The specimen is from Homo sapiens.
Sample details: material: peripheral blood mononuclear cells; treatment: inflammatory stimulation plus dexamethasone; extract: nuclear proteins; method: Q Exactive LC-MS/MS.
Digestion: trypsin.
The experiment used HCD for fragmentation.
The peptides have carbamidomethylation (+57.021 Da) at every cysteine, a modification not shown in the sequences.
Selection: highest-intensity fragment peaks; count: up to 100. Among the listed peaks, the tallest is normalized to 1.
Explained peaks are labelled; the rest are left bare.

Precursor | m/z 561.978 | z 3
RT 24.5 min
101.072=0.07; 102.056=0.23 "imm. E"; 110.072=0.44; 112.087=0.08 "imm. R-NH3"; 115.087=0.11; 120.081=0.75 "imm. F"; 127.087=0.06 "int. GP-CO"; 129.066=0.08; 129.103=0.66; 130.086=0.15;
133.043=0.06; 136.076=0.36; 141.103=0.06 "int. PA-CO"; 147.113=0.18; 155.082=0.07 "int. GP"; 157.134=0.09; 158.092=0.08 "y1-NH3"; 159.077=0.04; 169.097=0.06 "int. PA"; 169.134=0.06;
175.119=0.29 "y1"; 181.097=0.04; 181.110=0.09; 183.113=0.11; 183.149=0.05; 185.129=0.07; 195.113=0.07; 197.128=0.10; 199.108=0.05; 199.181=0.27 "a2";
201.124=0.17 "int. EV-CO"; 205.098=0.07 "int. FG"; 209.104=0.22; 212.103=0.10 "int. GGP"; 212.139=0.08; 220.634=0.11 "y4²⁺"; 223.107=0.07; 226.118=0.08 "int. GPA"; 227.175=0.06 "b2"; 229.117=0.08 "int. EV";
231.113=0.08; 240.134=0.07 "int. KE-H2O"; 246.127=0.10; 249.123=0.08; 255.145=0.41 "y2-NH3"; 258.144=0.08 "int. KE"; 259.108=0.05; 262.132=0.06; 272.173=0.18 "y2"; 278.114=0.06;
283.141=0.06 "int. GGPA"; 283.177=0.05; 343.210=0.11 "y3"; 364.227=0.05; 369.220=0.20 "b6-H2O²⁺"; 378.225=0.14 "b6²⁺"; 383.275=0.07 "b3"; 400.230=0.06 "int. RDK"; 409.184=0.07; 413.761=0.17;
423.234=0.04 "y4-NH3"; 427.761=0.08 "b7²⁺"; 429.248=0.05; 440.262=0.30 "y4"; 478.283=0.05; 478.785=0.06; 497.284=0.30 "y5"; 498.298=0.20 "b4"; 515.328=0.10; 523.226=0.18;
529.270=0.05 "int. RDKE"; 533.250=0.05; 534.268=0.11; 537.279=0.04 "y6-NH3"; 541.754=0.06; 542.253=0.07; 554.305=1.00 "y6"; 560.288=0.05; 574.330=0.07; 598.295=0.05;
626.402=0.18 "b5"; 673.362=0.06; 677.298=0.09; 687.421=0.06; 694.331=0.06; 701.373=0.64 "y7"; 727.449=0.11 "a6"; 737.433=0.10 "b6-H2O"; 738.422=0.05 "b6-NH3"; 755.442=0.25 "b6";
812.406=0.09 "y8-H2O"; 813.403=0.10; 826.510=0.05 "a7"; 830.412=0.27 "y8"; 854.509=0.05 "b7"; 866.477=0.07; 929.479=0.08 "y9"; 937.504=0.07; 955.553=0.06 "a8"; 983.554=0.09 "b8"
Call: LIRDKEVEFGGPAPR
Estimated confidence: 99%
Could also be: nothing close
Modified residues: none; Calculated monoisotopic mass: 1682.9104 Da; Protein match: YLP motif-containing protein 1 (YLPM1, P49750); Position in protein: 1853-1867; Organism: Homo sapiens; Residues whose order the peaks leave open: none